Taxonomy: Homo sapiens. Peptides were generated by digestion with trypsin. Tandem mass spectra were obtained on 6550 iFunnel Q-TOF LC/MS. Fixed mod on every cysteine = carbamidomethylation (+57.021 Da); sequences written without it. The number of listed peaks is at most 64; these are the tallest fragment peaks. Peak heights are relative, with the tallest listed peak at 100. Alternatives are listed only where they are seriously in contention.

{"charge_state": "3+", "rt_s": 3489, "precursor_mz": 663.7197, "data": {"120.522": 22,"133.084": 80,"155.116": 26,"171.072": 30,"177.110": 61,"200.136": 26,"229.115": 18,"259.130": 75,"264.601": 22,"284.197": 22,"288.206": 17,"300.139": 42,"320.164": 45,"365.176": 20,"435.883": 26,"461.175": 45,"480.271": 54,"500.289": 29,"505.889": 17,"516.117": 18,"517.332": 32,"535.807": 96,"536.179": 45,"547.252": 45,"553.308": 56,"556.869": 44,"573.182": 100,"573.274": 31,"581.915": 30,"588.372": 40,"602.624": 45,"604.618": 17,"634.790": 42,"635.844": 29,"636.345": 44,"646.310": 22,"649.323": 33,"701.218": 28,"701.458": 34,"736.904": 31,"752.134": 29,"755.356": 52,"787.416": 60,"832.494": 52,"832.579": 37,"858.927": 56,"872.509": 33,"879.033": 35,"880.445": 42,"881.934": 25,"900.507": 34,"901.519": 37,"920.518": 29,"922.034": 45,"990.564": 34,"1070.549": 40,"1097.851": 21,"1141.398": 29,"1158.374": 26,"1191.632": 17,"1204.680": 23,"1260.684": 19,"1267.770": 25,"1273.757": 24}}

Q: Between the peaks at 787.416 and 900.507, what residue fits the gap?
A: Gap of 113.091 observed, consistent with residue mass 113.084 for leucine or isoleucine (L/I).

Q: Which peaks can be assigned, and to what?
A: ALV internal 284.197, b8++ 500.289, y5+ 517.332, b9++ 535.807, y6+ 588.372, b11-H2O++ 635.844, b11-NH3++ 636.345, y7+ 701.458, b13++ 736.904, b6+ 787.416, y8+ 832.494, a7+ 872.509, b7+ 900.507, y9-H2O+ 901.519, b17++ 922.034, y10+ 990.564, y13+ 1273.757

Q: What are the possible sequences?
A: RYLPWALVASMLAGSLLK
Confidence: strong

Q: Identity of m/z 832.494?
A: m/z 832.494 corresponds to y8+, i.e. the last 8 residues (MLAGSLLK), charge 1+.

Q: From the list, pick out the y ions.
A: y5, y6, y7, y8, y10 and y13.